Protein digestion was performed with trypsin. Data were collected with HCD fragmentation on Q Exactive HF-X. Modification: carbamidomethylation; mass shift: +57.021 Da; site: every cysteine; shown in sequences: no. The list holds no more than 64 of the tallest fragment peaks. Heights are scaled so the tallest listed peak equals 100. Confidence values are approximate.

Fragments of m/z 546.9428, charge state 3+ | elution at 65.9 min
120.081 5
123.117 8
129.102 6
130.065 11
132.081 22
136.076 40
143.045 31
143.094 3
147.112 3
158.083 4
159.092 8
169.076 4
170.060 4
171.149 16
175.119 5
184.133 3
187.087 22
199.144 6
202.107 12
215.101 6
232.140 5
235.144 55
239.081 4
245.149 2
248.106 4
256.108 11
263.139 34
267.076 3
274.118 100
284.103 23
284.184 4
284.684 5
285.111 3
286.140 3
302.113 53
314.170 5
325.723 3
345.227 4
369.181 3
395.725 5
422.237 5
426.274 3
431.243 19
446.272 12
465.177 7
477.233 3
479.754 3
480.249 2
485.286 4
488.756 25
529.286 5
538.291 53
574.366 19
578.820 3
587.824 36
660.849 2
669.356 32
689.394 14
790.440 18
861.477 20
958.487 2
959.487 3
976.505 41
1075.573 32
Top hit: DWYVVDATDKTLGR
Estimated probability: 0.99
Alternatives: -
Bonds covered: 12 of 13; Neutral mass: 1637.807 Da; Residues the ladder does not order: D1-W2
Matched peaks:
175.119,y(1) +R
232.140,y(2) +G
345.227,y(3) +L
446.272,y(4) +T
574.366,y(5) +K
689.394,y(6) +D
790.440,y(7) +T
395.725,y(7)++
861.477,y(8) +A
431.243,y(8)++
976.505,y(9) +D
488.756,y(9)++
1075.573,y(10) +V
538.291,y(10)++
587.824,y(11)++ +V
669.356,y(12)++ +Y
302.113,b(2) +DW
465.177,b(3) +Y
422.237,y(8)-H2O++
958.487,y(9)-H2O
959.487,y(9)-NH3
479.754,y(9)-H2O++
529.286,y(10)-H2O++
578.820,y(11)-H2O++
660.849,y(12)-NH3++
284.103,b(2)-H2O
274.118,a(2)
171.149,int. VV-CO
199.144,int. VV
215.101,int. VD
235.144,int. YV-CO
263.139,int. YV
286.140,int. VDA
314.170,int. VVD
477.233,int. YVVD
136.076,imm Y
159.092,imm W